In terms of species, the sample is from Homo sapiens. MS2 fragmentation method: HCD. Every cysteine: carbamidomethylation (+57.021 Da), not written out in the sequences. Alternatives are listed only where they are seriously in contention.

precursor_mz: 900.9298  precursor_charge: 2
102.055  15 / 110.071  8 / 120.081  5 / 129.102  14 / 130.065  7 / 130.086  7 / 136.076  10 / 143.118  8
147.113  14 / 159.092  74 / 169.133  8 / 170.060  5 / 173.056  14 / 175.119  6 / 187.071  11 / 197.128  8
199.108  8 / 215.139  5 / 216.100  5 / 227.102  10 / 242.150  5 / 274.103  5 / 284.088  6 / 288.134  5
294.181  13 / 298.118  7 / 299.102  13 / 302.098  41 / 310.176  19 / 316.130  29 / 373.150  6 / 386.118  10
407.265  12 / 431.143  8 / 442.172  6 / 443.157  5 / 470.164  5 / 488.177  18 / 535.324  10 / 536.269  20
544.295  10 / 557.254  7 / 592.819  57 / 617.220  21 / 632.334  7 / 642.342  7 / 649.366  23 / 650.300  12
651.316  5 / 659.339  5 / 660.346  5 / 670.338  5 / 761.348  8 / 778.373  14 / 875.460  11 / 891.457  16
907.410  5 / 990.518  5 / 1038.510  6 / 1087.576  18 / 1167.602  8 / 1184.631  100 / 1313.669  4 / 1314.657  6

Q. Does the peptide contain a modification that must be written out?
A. No modification to report.

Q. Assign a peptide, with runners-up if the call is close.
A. DGEWEPPVIQNPEYK, 0.99

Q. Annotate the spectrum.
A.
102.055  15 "imm E" / 110.071  8 "?" / 120.081  5 "?" / 129.102  14 "y1-H2O" / 130.065  7 "?" / 130.086  7 "y1-NH3" / 136.076  10 "imm Y" / 143.118  8 "?"
147.113  14 "y1" / 159.092  74 "imm W" / 169.133  8 "internal-PV-CO" / 170.060  5 "?" / 173.056  14 "b2" / 175.119  6 "?" / 187.071  11 "internal-GE" / 197.128  8 "internal-PV"
199.108  8 "internal-EP-CO" / 215.139  5 "?" / 216.100  5 "?" / 227.102  10 "internal-EP" / 242.150  5 "internal-IQ" / 274.103  5 "a3" / 284.088  6 "b3-H2O" / 288.134  5 "internal-EW-CO"
294.181  13 "internal-PPV" / 298.118  7 "internal-EW-H2O" / 299.102  13 "?" / 302.098  41 "b3" / 310.176  19 "y2" / 316.130  29 "internal-EW" / 373.150  6 "internal-GEW" / 386.118  10 "?"
407.265  12 "internal-PPVI" / 431.143  8 "?" / 442.172  6 "?" / 443.157  5 "?" / 470.164  5 "b4-H2O" / 488.177  18 "b4" / 535.324  10 "internal-PPVIQ" / 536.269  20 "y4"
544.295  10 "y9²⁺" / 557.254  7 "?" / 592.819  57 "y10²⁺" / 617.220  21 "b5" / 632.334  7 "?" / 642.342  7 "?" / 649.366  23 "internal-PPVIQN" / 650.300  12 "?"
651.316  5 "?" / 659.339  5 "?" / 660.346  5 "?" / 670.338  5 "?" / 761.348  8 "y6-NH3" / 778.373  14 "y6" / 875.460  11 "?" / 891.457  16 "y7"
907.410  5 "?" / 990.518  5 "y8" / 1038.510  6 "?" / 1087.576  18 "y9" / 1167.602  8 "y10-NH3" / 1184.631  100 "y10" / 1313.669  4 "y11" / 1314.657  6 "?"

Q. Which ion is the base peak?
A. m/z 1184.631 is assigned as y10, that is, the last 10 residues (PPVIQNPEYK), charge 1+.